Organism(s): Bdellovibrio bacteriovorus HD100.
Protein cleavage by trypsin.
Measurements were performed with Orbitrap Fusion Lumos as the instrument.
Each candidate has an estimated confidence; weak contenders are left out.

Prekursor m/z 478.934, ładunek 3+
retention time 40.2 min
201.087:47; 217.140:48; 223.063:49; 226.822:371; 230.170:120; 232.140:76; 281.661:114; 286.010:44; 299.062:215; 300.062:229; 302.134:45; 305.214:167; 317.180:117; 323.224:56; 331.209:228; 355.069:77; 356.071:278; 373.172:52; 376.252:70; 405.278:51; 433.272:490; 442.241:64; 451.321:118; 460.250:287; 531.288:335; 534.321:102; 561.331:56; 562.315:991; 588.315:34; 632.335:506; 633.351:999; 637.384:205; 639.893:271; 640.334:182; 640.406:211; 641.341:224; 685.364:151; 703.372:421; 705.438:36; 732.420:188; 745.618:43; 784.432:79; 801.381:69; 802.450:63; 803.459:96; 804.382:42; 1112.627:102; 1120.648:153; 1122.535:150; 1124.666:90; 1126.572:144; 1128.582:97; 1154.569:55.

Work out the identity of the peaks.
201.087: EA internal, 232.140: y2, 302.134: TAE internal, 305.214: whole tag, 331.209: y3, 373.172: ATAE internal, 405.278: a1, 433.272: b1, 442.241: y4-18, 460.250: y4, 531.288: y5, 534.321: a2, 562.315: b2, 632.335: y6, 633.351: b3, 685.364: y7-18, 703.372: y7, 732.420: b4, 784.432: y8-18, 803.459: b5

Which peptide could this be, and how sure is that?
- (tmtpro)-QEAVATAEVGR - 99%